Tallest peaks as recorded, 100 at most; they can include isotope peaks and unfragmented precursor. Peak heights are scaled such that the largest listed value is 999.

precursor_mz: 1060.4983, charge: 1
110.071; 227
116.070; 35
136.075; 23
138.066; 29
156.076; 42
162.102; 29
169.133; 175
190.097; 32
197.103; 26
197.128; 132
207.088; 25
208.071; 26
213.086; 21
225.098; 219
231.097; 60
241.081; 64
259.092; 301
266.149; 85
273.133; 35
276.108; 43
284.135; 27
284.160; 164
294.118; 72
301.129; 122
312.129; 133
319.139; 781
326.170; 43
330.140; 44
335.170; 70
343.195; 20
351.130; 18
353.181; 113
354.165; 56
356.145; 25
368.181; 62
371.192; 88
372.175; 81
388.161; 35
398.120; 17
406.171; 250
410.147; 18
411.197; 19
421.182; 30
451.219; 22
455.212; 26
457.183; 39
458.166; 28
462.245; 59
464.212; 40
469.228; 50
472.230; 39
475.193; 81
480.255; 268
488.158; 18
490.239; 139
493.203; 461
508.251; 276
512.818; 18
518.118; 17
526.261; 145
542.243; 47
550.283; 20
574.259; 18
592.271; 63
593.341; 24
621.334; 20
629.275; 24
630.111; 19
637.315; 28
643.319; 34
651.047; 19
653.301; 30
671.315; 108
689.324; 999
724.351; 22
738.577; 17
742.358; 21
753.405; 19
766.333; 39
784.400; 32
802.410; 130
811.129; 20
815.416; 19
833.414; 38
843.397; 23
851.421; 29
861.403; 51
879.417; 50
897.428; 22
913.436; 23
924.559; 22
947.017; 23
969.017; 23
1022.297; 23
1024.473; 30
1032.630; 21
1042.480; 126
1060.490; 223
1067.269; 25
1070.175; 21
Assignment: EEIPVSSHY, confident, 99%
Modifications: none
Elemental formula: C47H69N11O17
Calculated mass: 1059.4873 Da
Precursor error: +3.5 ppm
Taxon: Homo sapiens
Stretches of unproven order: none
Identified fragments: immonium H at 110.071 | immonium Y at 136.075 | int. PV-CO at 169.133 | int. SH-CO at 197.103 | int. PV at 197.128 | int. SH-H2O at 207.088 | int. SH at 225.098 | a2 at 231.097 | b2 at 259.092 | int. PVS-H2O at 266.149 | int. PVS at 284.160 | int. SSH-H2O at 294.118 | y2-H2O at 301.129 | int. SSH at 312.129 | y2 at 319.139 | int. PVSS at 371.192 | b3 at 372.175 | y3-H2O at 388.161 | y3 at 406.171 | int. VSSH at 411.197 | b4-H2O at 451.219 | b4 at 469.228 | y4-H2O at 475.193 | y4 at 493.203 | int. PVSSH at 508.251 | b5-H2O at 550.283 | y5-H2O at 574.259 | y5 at 592.271 | b6-H2O at 637.315 | y6-H2O at 671.315 | y6 at 689.324 | b7-H2O at 724.351 | b7 at 742.358 | y7-H2O at 784.400 | y7 at 802.410 | a8 at 851.421 | b8-H2O at 861.403 | b8 at 879.417 | y8-H2O at 913.436 | p-H2O at 1042.480 | p at 1060.490

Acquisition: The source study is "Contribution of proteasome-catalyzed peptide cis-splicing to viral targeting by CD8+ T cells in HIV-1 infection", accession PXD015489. Sample from Homo sapiens. Experimental condition: strain: C8166; material: T cell line cells; treatment: HIV-1 IIIB infection; extract: HLA class I-bound peptides (W6/32 immunoprecipitation). The workflow contained no protease digestion step. The instrument was Orbitrap Fusion Lumos.